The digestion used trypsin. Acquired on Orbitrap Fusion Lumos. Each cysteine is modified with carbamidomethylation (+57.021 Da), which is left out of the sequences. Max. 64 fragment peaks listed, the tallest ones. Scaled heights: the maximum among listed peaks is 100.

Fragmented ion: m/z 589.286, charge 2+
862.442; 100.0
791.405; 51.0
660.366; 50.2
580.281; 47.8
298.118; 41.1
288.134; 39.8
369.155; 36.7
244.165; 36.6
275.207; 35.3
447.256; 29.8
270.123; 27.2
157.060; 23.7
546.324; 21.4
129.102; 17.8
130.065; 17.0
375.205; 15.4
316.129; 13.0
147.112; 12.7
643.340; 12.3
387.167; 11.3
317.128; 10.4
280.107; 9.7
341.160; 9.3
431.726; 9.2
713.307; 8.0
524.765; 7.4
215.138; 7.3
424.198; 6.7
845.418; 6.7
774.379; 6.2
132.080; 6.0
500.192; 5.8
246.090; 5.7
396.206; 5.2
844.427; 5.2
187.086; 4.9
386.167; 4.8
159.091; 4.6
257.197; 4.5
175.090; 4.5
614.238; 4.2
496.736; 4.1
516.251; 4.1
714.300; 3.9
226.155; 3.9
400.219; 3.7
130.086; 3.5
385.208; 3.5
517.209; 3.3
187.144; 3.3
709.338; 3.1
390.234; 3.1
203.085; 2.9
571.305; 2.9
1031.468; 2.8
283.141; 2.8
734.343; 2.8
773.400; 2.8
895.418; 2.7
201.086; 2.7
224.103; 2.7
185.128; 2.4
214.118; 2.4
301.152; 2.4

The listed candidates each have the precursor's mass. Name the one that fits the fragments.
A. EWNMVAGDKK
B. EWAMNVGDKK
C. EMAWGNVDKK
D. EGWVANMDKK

EWAMNVGDKK, candidate B. Count the b and y ions that match: 9 for A, 14 for B, 6 for C and 5 for D.

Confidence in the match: secure
Annotated peaks: 129.102 y1-H2O, 130.086 y1-NH3, 147.112 y1, 159.091 immonium W, 175.090 int AM-CO, 203.085 int AM, 214.118 int NV, 246.090 int MN, 257.197 y2-H2O, 275.207 y2, 288.134 a2, 298.118 b2-H2O, 301.152 int GDK, 316.129 b2, 317.128 int AMN, 369.155 b3-H2O, 386.167 int NVGD, 387.167 b3, 390.234 y3, 396.206 y7++, 400.219 int VGDK, 431.726 y8++, 447.256 y4, 500.192 b4-H2O, 516.251 y9-NH3++, 524.765 y9++, 546.324 y5, 580.281 parent-H2O++, 614.238 b5-H2O, 643.340 y6-NH3, 660.366 y6, 713.307 b6-H2O, 773.400 y7-H2O, 774.379 y7-NH3, 791.405 y7, 844.427 y8-H2O, 845.418 y8-NH3, 862.442 y8, 1031.468 b9